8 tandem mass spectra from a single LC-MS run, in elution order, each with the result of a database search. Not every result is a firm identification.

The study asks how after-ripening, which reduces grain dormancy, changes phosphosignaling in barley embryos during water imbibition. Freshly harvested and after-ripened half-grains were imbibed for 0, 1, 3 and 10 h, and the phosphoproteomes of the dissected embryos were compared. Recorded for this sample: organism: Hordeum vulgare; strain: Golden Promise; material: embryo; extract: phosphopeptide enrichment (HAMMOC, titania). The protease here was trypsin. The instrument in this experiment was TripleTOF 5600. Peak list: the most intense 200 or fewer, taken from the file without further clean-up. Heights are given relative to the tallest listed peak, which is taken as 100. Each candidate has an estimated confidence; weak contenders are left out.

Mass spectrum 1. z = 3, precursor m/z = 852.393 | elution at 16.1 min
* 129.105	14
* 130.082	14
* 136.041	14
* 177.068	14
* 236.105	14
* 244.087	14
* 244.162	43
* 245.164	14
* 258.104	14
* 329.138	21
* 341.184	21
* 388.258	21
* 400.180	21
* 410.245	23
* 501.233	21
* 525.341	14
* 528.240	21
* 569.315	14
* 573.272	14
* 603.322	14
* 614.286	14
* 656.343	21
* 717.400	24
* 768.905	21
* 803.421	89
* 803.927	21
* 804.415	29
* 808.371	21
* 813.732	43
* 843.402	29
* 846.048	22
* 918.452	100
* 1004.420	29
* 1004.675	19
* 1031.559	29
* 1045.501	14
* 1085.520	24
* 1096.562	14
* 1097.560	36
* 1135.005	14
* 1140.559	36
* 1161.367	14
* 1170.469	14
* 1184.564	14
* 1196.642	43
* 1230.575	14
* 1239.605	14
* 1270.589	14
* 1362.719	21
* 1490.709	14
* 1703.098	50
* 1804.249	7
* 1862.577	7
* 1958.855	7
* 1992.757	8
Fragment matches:
- b3, 258.104
- b4, 329.138
- b5, 400.180
- b6, 528.240
- b7, 656.343
- y6, 717.400
- y7, 804.415
- y8, 918.452
- y9, 1031.559
- b13, 1270.589
- y14-H3PO4, 1490.709
Assignment: DAAAAQKPDVESSSS[+79.9663]INSSENVLR [toss-up] / DAAAAQKPDVESSS[+79.9663]SINSSENVLR [long shot] / DAAAAQKPDVESS[+79.9663]SSINSSENVLR [long shot] / DAAAAQKPDVES[+79.9663]SSSINSSENVLR [long shot]
Neutral mass: 2554.157 Da

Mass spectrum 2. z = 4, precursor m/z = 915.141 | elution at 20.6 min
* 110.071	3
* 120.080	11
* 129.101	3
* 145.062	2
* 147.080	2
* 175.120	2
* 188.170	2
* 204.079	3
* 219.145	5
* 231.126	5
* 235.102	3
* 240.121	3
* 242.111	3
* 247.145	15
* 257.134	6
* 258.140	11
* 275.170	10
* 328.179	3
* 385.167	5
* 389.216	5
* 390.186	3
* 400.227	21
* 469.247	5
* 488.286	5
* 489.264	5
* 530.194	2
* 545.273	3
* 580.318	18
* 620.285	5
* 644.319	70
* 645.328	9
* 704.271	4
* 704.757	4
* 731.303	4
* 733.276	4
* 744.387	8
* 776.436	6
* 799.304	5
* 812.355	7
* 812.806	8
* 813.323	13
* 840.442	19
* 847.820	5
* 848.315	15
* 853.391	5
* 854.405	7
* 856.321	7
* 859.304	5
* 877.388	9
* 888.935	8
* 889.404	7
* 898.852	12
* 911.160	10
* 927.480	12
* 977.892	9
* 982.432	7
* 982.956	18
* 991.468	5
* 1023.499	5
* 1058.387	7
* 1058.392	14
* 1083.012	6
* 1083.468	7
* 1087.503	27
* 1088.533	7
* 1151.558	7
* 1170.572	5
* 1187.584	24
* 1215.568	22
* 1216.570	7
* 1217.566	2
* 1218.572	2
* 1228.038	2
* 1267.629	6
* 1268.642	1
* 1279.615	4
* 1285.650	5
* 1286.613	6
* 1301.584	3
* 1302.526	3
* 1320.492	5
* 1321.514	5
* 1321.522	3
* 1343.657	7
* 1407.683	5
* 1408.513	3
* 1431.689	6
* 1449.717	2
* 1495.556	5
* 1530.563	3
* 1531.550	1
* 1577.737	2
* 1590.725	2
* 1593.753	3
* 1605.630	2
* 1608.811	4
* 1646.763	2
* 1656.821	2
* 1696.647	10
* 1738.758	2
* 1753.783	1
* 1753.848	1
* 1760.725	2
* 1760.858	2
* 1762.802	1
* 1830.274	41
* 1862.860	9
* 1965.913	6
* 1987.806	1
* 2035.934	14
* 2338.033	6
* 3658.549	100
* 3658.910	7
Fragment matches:
- immonium H, 110.071
- immonium F, 120.080
- y1-H2O, 129.101
- y2-NH3, 258.140
- y2, 275.170
- y4, 489.264
- b13(2+), 704.271
- b16(2+), 847.820
- b10, 1058.392
- y10, 1187.584
- b12, 1320.492
- y16, 1862.860
- y21, 2338.033
Assignment: AKHDSDSDSDFDSSEATSAPRS[+79.9663]PTPLEEEVDQK [toss-up] / AKHDSDSDSDFDSSEATS[+79.9663]APRSPTPLEEEVDQK [long shot] / AKHDSDSDSDFDSSEATSAPRSPT[+79.9663]PLEEEVDQK [long shot] / AKHDSDSDSDFDSSEAT[+79.9663]SAPRSPTPLEEEVDQK [long shot]
Neutral mass: 3656.535 Da
Probably co-isolated: VFLQQQC[+57.0215]SPVPM[+15.9949]PQR/2 at m/z 915.95, with y1 175.120, b2 247.145, y3 400.227, b4 488.286, y5 644.319, y7 840.442, b8 991.468, y9 1087.503

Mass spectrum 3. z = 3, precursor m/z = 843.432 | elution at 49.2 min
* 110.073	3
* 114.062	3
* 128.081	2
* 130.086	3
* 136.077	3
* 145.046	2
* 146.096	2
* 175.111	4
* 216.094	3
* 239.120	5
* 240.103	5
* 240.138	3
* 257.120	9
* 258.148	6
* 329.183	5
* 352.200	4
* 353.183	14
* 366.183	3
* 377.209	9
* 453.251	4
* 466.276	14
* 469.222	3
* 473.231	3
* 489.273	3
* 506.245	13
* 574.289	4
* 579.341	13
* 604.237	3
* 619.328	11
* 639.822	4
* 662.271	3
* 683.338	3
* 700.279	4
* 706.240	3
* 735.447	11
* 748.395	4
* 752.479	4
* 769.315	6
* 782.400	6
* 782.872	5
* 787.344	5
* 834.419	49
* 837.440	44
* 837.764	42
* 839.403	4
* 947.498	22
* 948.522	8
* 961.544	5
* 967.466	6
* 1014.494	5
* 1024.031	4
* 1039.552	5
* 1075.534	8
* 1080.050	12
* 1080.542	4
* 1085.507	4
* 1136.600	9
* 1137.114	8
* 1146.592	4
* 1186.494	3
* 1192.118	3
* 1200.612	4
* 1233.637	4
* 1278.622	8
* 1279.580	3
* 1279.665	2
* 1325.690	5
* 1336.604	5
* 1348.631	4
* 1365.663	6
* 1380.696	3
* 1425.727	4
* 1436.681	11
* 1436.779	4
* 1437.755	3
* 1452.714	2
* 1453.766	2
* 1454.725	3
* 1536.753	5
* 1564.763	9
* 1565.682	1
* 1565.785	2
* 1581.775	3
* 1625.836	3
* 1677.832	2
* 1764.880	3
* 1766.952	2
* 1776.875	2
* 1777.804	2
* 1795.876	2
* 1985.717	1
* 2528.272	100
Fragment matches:
- y1-NH3, 130.086
- b2, 257.120
- y2-H2O, 258.148
- internal-QLS, 329.183
- b3-H2O, 352.200
- b3-NH3, 353.183
- y3, 377.209
- y4, 506.245
- b5-NH3, 579.341
- y5, 619.328
- b11-NH3(2+), 639.822
- b12-NH3(2+), 683.338
- b6-NH3, 735.447
- b6, 752.479
- b14-H2O(2+), 782.400
- b14-NH3(2+), 782.872
- y7, 834.419
- precursor-H2O(3+), 837.440
- precursor-NH3(3+), 837.764
- y8, 947.498
- b8-NH3, 961.544
- y18-H2O(2+), 1014.494
- y19(2+), 1080.050
- y20(2+), 1136.600
- y10, 1146.592
- y21-NH3(2+), 1192.118
- y21(2+), 1200.612
- y11, 1233.637
- b11-NH3, 1278.622
- y12, 1348.631
- b12-NH3, 1365.663
- b13-NH3, 1436.681
- b14-NH3, 1564.763
- b14, 1581.775
- b15-NH3, 1677.832
- b16-NH3, 1764.880
- precursor, 2528.272
Assignment: QQLLLRPESDDSAQLSQIETEK [near certain]
Theoretical neutral mass: 2527.2766 Da
Matched intensity: 69%
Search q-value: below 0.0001
Neutral mass: 2527.274 Da

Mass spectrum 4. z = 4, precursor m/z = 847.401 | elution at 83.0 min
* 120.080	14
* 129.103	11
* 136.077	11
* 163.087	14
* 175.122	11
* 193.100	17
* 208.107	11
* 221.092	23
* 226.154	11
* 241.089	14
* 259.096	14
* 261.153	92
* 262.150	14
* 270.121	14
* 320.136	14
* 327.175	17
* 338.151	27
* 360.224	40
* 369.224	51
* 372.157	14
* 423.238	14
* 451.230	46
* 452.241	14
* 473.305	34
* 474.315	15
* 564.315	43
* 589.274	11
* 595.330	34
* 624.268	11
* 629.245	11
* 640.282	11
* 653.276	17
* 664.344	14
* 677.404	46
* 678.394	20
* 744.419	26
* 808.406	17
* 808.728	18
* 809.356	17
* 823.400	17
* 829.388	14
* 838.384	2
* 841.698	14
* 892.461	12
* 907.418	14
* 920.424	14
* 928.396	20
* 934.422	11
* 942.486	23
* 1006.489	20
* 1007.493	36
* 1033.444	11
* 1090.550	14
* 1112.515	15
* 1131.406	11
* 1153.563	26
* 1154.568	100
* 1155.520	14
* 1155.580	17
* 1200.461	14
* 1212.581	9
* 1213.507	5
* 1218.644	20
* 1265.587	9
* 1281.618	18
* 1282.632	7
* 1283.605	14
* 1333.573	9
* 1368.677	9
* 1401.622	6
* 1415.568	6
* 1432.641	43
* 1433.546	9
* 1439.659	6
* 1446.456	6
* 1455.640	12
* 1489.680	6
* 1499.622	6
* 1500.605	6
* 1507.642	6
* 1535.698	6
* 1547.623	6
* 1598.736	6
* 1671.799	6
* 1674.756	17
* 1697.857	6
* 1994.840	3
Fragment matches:
- y1, 175.122
- b3-H2O, 320.136
- b3, 338.151
- y3, 369.224
- a4, 423.238
- b4, 451.230
- b5, 564.315
- y5, 595.330
- y6-H3PO4, 664.344
- b6, 677.404
- y17(2+), 920.424
- y10, 1200.461
- y13-H3PO4, 1401.622
- y13, 1499.622
Assignment: [+42.0106]-ASHIILPKEEEEEGLAVAVEADHDS[+79.9663]PEPPR [very likely]
Theoretical neutral mass: 3385.5715 Da
Matched intensity: 22%
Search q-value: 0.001
Neutral mass: 3385.575 Da

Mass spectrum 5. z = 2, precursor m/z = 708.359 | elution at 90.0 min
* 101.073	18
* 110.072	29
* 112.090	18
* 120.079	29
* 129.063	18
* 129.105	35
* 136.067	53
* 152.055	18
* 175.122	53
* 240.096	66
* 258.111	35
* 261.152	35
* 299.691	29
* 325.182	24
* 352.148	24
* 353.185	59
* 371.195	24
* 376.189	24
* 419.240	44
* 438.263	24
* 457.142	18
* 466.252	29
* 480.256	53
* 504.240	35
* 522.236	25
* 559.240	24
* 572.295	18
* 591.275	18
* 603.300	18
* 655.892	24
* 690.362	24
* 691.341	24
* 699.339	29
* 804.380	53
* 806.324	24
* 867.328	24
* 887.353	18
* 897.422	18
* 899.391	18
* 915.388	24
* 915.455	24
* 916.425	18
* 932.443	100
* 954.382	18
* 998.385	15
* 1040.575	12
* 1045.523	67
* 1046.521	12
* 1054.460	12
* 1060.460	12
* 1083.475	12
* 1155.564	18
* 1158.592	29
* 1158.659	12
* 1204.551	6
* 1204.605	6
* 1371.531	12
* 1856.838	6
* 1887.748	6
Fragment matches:
- b2-H2O, 240.096
- b2, 258.111
- y2, 261.152
- b3-H2O, 353.185
- b3, 371.195
- y3, 376.189
- y4, 504.240
- y5, 603.300
- y7, 804.380
- y8, 932.443
- y9, 1045.523
- y9+i, 1046.521
- b10, 1155.564
- y10, 1158.592
Assignment: EQLLQNSVQDNK [near certain]
Theoretical neutral mass: 1414.7052 Da
Matched intensity: 37%
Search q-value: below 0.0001
Neutral mass: 1414.703 Da

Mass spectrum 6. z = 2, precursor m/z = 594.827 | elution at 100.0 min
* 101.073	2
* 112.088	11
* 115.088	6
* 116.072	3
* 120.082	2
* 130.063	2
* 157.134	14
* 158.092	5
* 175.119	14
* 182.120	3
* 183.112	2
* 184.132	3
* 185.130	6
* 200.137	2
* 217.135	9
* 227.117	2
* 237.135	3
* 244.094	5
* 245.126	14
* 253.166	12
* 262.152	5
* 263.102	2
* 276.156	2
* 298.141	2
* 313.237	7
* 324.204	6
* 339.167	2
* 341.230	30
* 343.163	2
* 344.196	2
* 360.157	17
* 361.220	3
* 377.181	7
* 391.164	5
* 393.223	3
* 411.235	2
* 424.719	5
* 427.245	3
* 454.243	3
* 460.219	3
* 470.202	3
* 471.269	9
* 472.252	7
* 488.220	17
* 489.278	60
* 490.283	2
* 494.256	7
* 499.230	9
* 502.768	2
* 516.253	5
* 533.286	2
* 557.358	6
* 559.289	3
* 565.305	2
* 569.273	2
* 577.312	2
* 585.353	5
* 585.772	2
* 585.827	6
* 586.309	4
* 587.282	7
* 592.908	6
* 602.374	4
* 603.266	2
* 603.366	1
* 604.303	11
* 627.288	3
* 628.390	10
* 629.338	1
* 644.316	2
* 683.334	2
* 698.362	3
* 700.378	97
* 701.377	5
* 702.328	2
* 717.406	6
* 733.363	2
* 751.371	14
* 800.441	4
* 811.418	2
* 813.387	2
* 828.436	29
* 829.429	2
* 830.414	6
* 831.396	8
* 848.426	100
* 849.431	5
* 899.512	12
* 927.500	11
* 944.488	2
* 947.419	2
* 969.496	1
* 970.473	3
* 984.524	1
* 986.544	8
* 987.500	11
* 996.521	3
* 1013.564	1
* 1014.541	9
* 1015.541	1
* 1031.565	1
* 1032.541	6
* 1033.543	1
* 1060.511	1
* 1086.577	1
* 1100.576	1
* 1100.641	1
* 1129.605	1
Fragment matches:
- immonium Q, 101.073
- immonium R-NH3, 112.088
- immonium F, 120.082
- a2, 157.134
- y1-NH3, 158.092
- y1, 175.119
- b2, 185.130
- internal-DQ, 244.094
- y2-NH3, 245.126
- y2, 262.152
- internal-FD, 263.102
- a3, 313.237
- b3-NH3, 324.204
- b3, 341.230
- internal-DQV, 343.163
- y3-NH3, 344.196
- internal-PFD, 360.157
- y3, 361.220
- internal-FDQ, 391.164
- y7(2+), 424.719
- y4-H2O, 471.269
- y4-NH3, 472.252
- y4, 489.278
- y4+i, 490.283
- y8-NH3(2+), 494.256
- y8(2+), 502.768
- internal-RPFD, 516.253
- a5, 557.358
- b5, 585.353
- precursor-H2O(2+), 585.827
- precursor-NH3(2+), 586.309
- y5-NH3, 587.282
- y5, 604.303
- b6, 700.378
- b6+i, 701.377
- y6-H2O, 733.363
- y6, 751.371
- a7, 800.441
- b7-NH3, 811.418
- b7, 828.436
- y7-H2O, 830.414
- y7-NH3, 831.396
- y7, 848.426
- y7+i, 849.431
- a8, 899.512
- b8, 927.500
- a9, 986.544
- y8-NH3, 987.500
- b9-H2O, 996.521
- b9, 1014.541
- b9+i, 1015.541
- y9-NH3, 1100.576
Assignment: ALRPFDQVSR [near certain]
Theoretical neutral mass: 1187.6411 Da
Matched intensity: 77%
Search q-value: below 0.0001
Neutral mass: 1187.639 Da

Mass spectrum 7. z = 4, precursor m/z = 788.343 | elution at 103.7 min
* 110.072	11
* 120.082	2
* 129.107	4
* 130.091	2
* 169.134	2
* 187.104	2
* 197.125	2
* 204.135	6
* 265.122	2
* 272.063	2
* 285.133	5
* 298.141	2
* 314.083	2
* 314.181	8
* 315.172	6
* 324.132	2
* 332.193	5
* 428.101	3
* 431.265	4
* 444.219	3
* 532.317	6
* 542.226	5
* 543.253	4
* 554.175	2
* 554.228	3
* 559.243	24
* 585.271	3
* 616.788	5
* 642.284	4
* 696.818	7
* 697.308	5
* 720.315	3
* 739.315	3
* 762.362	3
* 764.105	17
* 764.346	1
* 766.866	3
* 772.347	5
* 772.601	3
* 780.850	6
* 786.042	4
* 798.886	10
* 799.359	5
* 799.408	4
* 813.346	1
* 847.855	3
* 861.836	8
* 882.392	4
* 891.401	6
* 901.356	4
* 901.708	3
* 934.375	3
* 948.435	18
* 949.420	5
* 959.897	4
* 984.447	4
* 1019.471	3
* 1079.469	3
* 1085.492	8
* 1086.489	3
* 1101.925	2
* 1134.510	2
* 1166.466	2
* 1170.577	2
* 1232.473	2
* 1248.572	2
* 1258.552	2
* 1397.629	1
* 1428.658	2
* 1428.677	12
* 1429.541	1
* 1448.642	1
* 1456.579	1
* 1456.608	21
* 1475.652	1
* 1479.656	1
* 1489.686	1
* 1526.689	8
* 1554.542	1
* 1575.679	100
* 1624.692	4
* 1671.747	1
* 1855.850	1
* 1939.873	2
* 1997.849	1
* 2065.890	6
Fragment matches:
- immonium H, 110.072
- immonium F, 120.082
- y2-NH3, 187.104
- y2, 204.135
- internal-FH, 285.133
- y3-H2O, 314.181
- b3, 315.172
- internal-HGE, 324.132
- y3, 332.193
- y4, 431.265
- b4, 444.219
- y5, 532.317
- b5-NH3, 542.226
- y10(2+), 543.253
- b5, 559.243
- y11(2+), 616.788
- b6-CH4SO, 642.284
- y7, 762.362
- precursor-CH4SO(4+), 772.347
- precursor-CH4SO(4+)+i, 772.601
- y15(2+), 798.886
- b15(2+), 861.836
- y16(2+), 882.392
- y8, 891.401
- b16-H2O(2+), 901.356
- y9, 948.435
- b17(2+), 959.897
- b18-H3PO4(2+), 984.447
- y10, 1085.492
- y10+i, 1086.489
- b11, 1258.552
- y13, 1428.677
- y27-H3PO4(2+), 1448.642
- b13-H3PO4, 1456.608
- precursor(2+), 1575.679
- b15-H3PO4, 1624.692
- b18, 2065.890
Assignment: RSAEDM[+15.9949]PPRDSES[+79.9663]PAPVFHGEDDTVQGK [near certain]
Theoretical neutral mass: 3149.3397 Da
Matched intensity: 70%
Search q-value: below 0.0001
Neutral mass: 3149.343 Da

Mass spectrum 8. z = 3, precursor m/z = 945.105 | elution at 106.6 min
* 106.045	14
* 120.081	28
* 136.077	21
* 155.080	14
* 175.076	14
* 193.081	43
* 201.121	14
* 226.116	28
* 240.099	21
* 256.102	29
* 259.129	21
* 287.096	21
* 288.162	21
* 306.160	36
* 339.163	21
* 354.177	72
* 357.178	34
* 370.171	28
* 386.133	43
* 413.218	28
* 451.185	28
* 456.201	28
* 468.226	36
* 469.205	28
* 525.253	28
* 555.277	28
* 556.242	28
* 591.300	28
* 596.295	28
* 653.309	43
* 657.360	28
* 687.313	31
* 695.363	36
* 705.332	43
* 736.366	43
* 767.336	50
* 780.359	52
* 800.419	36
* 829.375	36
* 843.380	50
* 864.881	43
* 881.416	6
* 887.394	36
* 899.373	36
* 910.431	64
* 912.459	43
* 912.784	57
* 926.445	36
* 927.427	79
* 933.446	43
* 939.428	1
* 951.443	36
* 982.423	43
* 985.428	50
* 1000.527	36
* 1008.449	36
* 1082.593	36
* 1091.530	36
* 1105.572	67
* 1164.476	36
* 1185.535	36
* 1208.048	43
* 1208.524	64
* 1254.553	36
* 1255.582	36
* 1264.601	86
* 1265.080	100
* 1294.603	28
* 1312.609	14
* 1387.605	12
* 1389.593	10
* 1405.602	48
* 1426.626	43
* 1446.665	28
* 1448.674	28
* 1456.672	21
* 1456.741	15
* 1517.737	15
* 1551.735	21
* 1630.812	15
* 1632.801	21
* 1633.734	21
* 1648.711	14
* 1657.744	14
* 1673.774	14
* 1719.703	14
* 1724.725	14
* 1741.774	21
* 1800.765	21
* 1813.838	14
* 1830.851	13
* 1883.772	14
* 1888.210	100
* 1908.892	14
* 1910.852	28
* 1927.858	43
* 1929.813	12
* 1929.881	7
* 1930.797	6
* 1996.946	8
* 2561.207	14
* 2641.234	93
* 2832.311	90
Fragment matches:
- y2, 193.081
- internal-NDG, 287.096
- y3, 306.160
- y6, 591.300
- b6, 653.309
- y7, 705.332
- b7, 767.336
- b14-H2O(2+), 780.359
- y8-H2O, 800.419
- b16-H2O(2+), 899.373
- precursor-H3PO4(3+), 912.459
- precursor-NH3(3+), 939.428
- b9, 982.423
- y10-H2O, 1000.527
- b18(2+), 1008.449
- y11, 1185.535
- b22(2+), 1208.048
- b11, 1208.524
- b23-H2O(2+), 1255.582
- y23-H2O(2+), 1265.080
- b24-NH3(2+), 1312.609
- b17-H3PO4, 1830.851
- b17-H2O, 1910.852
- b24, 2641.234
Assignment: SAQQHTNQSPEQQLAS[+79.9663]LSLNDGLISS [likely] / SAQQHTNQSPEQQLASLS[+79.9663]LNDGLISS [long shot]
Neutral mass: 2832.293 Da